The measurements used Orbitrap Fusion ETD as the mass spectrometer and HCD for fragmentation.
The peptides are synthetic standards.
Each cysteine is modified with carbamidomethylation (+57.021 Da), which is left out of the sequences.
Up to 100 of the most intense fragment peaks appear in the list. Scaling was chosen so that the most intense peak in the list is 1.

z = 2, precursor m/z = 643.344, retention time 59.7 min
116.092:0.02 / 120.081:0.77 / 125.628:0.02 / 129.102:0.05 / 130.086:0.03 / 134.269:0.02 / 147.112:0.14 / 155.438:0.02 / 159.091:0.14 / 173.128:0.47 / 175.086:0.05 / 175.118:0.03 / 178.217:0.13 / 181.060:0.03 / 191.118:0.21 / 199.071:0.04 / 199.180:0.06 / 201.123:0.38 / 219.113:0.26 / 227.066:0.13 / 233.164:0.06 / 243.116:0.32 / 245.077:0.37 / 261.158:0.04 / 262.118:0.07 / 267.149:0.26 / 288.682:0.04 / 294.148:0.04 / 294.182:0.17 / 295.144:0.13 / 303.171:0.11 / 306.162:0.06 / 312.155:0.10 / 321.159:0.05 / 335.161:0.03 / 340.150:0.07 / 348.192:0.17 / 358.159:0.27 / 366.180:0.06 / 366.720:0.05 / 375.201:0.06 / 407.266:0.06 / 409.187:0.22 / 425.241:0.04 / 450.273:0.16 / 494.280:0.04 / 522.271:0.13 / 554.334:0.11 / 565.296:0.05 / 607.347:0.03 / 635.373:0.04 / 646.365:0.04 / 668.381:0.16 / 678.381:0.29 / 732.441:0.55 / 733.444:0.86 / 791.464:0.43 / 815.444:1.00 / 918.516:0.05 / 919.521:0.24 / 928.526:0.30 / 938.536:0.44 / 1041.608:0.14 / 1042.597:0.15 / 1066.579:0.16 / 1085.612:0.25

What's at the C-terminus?
Residue: lysine (K).

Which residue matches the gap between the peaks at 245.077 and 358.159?
The distance between the peaks is 113.082, which fits the residue mass of leucine or isoleucine (L/I), 113.084.

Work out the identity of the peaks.
147.112 -> y1; 294.182 -> y2; 407.266 -> y3; 554.334 -> y4; 668.381 -> y5; 815.444 -> y6; 928.526 -> y7; 1041.608 -> y8; 245.077 -> b2; 358.159 -> b3; 129.102 -> y1-H2O; 130.086 -> y1-NH3; 227.066 -> b2-H2O; 340.150 -> b3-H2O; 375.201 -> IFN internal; 409.187 -> FNF internal; 522.271 -> IFNF internal; 120.081 -> immonium F; 1042.597 -> y8 13C

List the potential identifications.
EDLIFNFLFK - 99%

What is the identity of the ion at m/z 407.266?
At m/z 407.266: y3, corresponding to the last 3 residues (LFK), charge 1+.

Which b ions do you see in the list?
b2 and b3.

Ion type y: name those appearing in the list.
y1, y2, y3, y4, y5, y6, y7 and y8.